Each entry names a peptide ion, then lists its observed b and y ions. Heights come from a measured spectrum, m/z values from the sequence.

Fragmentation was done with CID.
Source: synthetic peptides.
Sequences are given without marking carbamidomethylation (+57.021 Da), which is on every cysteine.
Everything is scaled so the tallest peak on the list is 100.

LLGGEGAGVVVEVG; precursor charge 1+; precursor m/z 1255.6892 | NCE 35
598.32   1 <b7>
655.34   1 <b8>
754.41   15 <b9>
786.44   4 <y9>
853.48   28 <b10>
952.55   33 <b11>
972.50   1 <y11>
1029.52   8 <y12>
1081.59   56 <b12>
1180.66   100 <b13>

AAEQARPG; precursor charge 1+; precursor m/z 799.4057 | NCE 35
272.12   6 <b3>
329.19   5 <y3>
400.23   14 <y4>
471.22   18 <b5>
528.29   62 <y5>
627.32   100 <b6>
657.33   2 <y6>
724.37   5 <b7>

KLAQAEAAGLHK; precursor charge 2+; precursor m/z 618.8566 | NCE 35
242.19   5 <b2>
284.17   7 <y2>
313.22   5 <b3>
356.70   2 <b7²⁺>
363.20   5 <y7²⁺>
397.26   2 <y3>
398.72   1 <y8²⁺>
441.28   2 <b4>
454.28   15 <y4>
498.27   9 <y10²⁺>
512.32   5 <b5>
525.31   8 <y5>
545.80   32 <b11²⁺>
554.81   100 <y11²⁺>
596.35   16 <y6>
641.36   6 <b6>
712.40   5 <b7>
725.39   9 <y7>
783.44   5 <b8>
796.43   20 <y8>
840.46   2 <b9>
924.49   8 <y9>
953.54   30 <b10>
995.53   28 <y10>
1090.60   14 <b11>
1108.61   10 <y11>

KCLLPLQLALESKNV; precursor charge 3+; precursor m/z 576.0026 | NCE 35
232.13   3 <y2>
306.68   1 <b5²⁺>
345.20   1 <y6²⁺>
360.22   4 <y3>
402.22   1 <b3>
427.25   3 <b7²⁺>
447.26   5 <y4>
483.79   6 <b8²⁺>
515.30   12 <b4>
519.31   9 <b9²⁺>
557.83   15 <y10²⁺>
640.38   7 <b11²⁺>
683.89   8 <b12²⁺>
689.38   7 <y6>
719.44   1 <y13²⁺>
725.44   1 <b6>
747.94   44 <b13²⁺>
760.42   3 <y7>
799.45   2 <y14²⁺>
804.96   100 <b14²⁺>
853.50   2 <b7>
966.58   1 <b8>
1037.62   1 <b9>

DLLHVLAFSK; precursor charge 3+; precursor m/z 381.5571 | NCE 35
147.11   3 <y1>
191.11   1 <y3²⁺>
226.63   1 <y4²⁺>
229.12   15 <b2>
234.14   3 <y2>
332.71   4 <y6²⁺>
346.21   3 <b6²⁺>
401.23   6 <y7²⁺>
452.25   10 <y4>
457.78   100 <y8²⁺>
514.32   1 <y9²⁺>
565.33   1 <y5>
664.40   2 <y6>

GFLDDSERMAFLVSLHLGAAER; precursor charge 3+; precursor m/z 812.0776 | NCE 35
252.13   1 <y5²⁺>
304.16   2 <y2>
318.18   2 <b3>
375.20   4 <y3>
377.20   11 <y7²⁺>
433.21   5 <b4>
446.24   9 <y4>
460.71   1 <b8²⁺>
477.26   11 <y9²⁺>
503.26   75 <y5>
526.23   9 <b9²⁺>
548.24   5 <b5>
561.75   5 <b10²⁺>
583.34   6 <y11²⁺>
616.34   61 <y6>
635.27   24 <b6>
656.87   8 <y12²⁺>
691.82   21 <b12²⁺>
692.39   33 <y13²⁺>
741.36   16 <b13²⁺>
753.40   100 <y7>
757.91   10 <y14²⁺>
764.31   12 <b7>
784.87   49 <b14²⁺>
835.96   9 <y15²⁺>
841.42   6 <b15²⁺>
866.48   23 <y8>
900.48   8 <y16²⁺>
909.95   62 <b16²⁺>
920.41   74 <b8>
944.00   16 <y17²⁺>
953.52   66 <y9>
966.49   75 <b17²⁺>
995.00   13 <b18²⁺>
1001.51   14 <y18²⁺>
1030.52   20 <b19²⁺>
1051.45   6 <b9>
1052.58   32 <y10>
1059.03   20 <y19²⁺>
1066.04   9 <b20²⁺>
1115.57   14 <y20²⁺>
1122.49   17 <b10>
1130.56   25 <b21²⁺>
1165.67   9 <y11>
1269.56   25 <b11>
1312.74   2 <y12>
1382.64   17 <b12>
1383.77   9 <y13>
1481.71   14 <b13>
1568.74   5 <b14>
1681.83   15 <b15>

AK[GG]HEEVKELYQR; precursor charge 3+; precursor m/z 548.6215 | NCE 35
175.12   2 <y1>
303.18   3 <y2>
314.18   8 <b2>
404.70   2 <b6²⁺>
418.73   14 <y6²⁺>
451.24   3 <b3>
466.24   19 <y3>
468.27   47 <y7²⁺>
532.79   4 <y8²⁺>
533.27   18 <b8²⁺>
579.32   22 <y4>
580.28   12 <b4>
589.81   10 <b9²⁺>
597.31   7 <y9²⁺>
665.84   100 <y10²⁺>
671.34   2 <b10²⁺>
708.37   38 <y5>
709.33   33 <b5>
735.37   5 <b11²⁺>
786.91   2 <y11²⁺>
808.39   18 <b6>
836.46   5 <y6>
936.49   3 <b7>
1064.57   2 <y8>

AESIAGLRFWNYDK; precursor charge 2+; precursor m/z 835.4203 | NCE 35
262.14   10 <y2>
288.12   4 <b3>
401.20   2 <b4>
425.20   13 <y3>
472.24   2 <b5>
514.75   1 <y7²⁺>
529.26   5 <b6>
539.25   13 <y4>
599.80   5 <y9²⁺>
623.32   5 <b11²⁺>
635.32   21 <y10²⁺>
691.86   16 <y11²⁺>
725.33   12 <y5>
735.38   100 <y12²⁺>
762.37   5 <b13²⁺>
798.45   27 <b8>
799.90   11 <y13²⁺>
872.39   11 <y6>
945.52   12 <b9>
1028.49   14 <y7>
1131.59   33 <b10>
1141.58   9 <y8>
1198.60   33 <y9>
1245.64   22 <b11>
1269.64   20 <y10>
1408.70   24 <b12>
1469.75   1 <y12>
1523.73   30 <b13>

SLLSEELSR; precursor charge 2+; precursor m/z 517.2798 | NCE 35
175.12   8 <y1>
201.12   40 <b2>
262.15   18 <y2>
314.21   23 <b3>
317.16   2 <y5²⁺>
360.68   2 <y6²⁺>
375.24   13 <y3>
401.24   15 <b4>
417.22   34 <y7²⁺>
473.76   7 <y8²⁺>
504.28   20 <y4>
530.28   8 <b5>
633.32   22 <y5>
659.32   24 <b6>
720.35   78 <y6>
772.41   12 <b7>
833.44   100 <y7>
859.44   7 <b8>

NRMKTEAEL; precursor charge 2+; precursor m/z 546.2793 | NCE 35
261.14   6 <y2>
271.15   22 <b2>
316.17   8 <b5²⁺>
332.18   6 <y3>
380.69   13 <b6²⁺>
402.19   35 <b3>
416.21   14 <b7²⁺>
461.22   4 <y4>
480.73   100 <b8²⁺>
489.26   9 <y8²⁺>
530.29   44 <b4>
562.27   5 <y5>
631.33   6 <b5>
690.37   8 <y6>
760.38   40 <b6>
821.41   7 <y7>
831.41   36 <b7>
960.46   4 <b8>

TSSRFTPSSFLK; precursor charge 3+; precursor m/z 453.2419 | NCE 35
189.09   9 <b2>
276.12   1 <b3>
290.15   1 <b5²⁺>
339.69   67 <y6²⁺>
340.67   35 <b6²⁺>
389.20   3 <b7²⁺>
390.22   6 <y7²⁺>
432.71   100 <b8²⁺>
463.75   2 <y8²⁺>
494.30   4 <y4>
541.80   2 <y9²⁺>
579.29   4 <b5>
581.33   8 <y5>
585.32   48 <y10²⁺>
606.31   16 <b11²⁺>
628.84   23 <y11²⁺>
678.38   64 <y6>
680.34   27 <b6>
779.43   1 <y7>

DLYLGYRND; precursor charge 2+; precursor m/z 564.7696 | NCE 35
229.12   3 <b2>
392.18   15 <b3>
404.19   3 <y3>
441.23   4 <b7²⁺>
450.71   10 <y7²⁺>
498.25   100 <b8²⁺>
505.27   9 <b4>
507.26   2 <y8²⁺>
624.27   25 <y5>
725.35   3 <b6>
737.36   14 <y6>
881.45   2 <b7>
900.42   9 <y7>

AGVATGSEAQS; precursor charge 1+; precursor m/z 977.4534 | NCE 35
400.22   2 <b5>
457.24   5 <b6>
544.27   6 <b7>
578.24   4 <y6>
673.32   24 <b8>
679.29   26 <y7>
744.35   49 <b9>
750.33   30 <y8>
849.39   3 <y9>
872.41   100 <b10>

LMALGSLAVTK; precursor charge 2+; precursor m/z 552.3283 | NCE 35
245.13   35 <b2>
248.16   7 <y2>
316.17   40 <b3>
347.23   6 <y3>
418.27   10 <y4>
429.25   22 <b4>
430.27   8 <y9²⁺>
486.27   6 <b5>
495.79   7 <y10²⁺>
531.35   8 <y5>
573.31   2 <b6>
618.38   14 <y6>
675.40   98 <y7>
686.39   3 <b7>
757.43   4 <b8>
788.49   36 <y8>
856.50   6 <b9>
859.52   100 <y9>
957.54   4 <b10>
990.57   3 <y10>